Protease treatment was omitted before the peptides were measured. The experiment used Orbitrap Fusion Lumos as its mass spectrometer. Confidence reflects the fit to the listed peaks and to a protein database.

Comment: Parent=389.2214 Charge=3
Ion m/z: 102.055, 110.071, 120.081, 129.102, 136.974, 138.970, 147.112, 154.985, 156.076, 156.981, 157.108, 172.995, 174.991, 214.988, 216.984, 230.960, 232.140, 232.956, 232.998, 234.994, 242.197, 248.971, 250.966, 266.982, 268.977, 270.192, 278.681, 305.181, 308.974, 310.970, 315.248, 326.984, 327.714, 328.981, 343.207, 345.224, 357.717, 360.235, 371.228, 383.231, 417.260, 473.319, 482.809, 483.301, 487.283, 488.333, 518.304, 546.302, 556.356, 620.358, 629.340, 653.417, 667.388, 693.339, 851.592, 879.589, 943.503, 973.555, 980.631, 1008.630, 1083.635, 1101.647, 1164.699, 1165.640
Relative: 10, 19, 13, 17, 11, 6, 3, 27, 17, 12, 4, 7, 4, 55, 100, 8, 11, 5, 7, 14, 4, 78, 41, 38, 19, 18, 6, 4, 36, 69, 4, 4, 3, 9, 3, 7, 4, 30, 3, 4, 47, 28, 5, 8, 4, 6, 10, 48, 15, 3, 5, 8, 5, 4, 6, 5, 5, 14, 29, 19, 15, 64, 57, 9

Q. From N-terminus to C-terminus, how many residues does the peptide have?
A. Number of residues: 9.

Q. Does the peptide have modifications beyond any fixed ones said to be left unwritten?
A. The answer is yes: oxidation on M5.

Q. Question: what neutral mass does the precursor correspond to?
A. Result 1164.642 Da; calc: (m/z − 1.00728) × 3.

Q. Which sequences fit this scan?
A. RLFEM[Oxidation]LGRK
Confidence in the match: very high

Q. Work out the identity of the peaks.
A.
- Imm-E, 102.055
- Imm-F, 120.081
- y1-H2O, 129.102
- y1, 147.112
- a2, 242.197
- b2, 270.192
- y3-NH3, 343.207
- y3, 360.235
- b3, 417.260
- y4, 473.319
- a4, 518.304
- b4, 546.302
- y5-CH4SO, 556.356
- y5, 620.358
- b5-CH4SO, 629.340
- b5, 693.339
Looks chimeric with: RVIQRILEH, 3+, precursor 388.57. Ions: y1 156.076, b5 653.417, y5 667.388, b7 879.589, b8 1008.630